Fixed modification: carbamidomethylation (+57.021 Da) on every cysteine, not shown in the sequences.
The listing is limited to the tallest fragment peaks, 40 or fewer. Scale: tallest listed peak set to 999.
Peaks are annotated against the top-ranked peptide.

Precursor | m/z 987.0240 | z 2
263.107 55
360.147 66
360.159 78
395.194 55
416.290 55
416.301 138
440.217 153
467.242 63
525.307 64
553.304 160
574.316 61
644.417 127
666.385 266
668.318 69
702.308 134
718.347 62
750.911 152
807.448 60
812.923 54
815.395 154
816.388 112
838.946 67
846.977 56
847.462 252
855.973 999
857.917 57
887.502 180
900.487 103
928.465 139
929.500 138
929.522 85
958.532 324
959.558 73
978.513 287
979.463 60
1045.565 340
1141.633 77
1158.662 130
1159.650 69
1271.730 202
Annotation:
  416.301 y(3)
  644.417 y(5)
  887.502 y(7)
  958.532 y(8)
  1045.565 y(9)
  1158.662 y(10)
  1271.730 y(11)
  750.911 y(13)^2
  807.448 y(14)^2
  855.973 y(15)^2
  929.500 y(16)^2
  263.107 b(2)
  360.159 b(3)
  702.308 b(6)
  815.395 b(7)
  928.465 b(8)
  1141.633 y(10)-NH3
  846.977 y(15)-H2O^2
  847.462 y(15)-NH3^2
  900.487 a(8)
  978.513 parent-NH3^2
  440.217 int. PIND
  666.385 int. PINDLL
Call: DFPINDLLSANELDKIR
Posterior probability: 99%
Modified residues: none
Mass error: +3.5 ppm
Explained intensity: 79%
Bonds covered: 11 of 16
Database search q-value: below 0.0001
Observed mass: 1972.033 Da
Stretches of unproven order: N5-D6, N11-E12, L13-D14, K15-R17

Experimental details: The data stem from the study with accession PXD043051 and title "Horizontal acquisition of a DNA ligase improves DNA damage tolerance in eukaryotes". The sample was sourced from Adineta vaga. Recorded for this sample: material: whole animal soluble protein extract. Peptides were produced with trypsin as the protease. Which instrument? timsTOF Pro.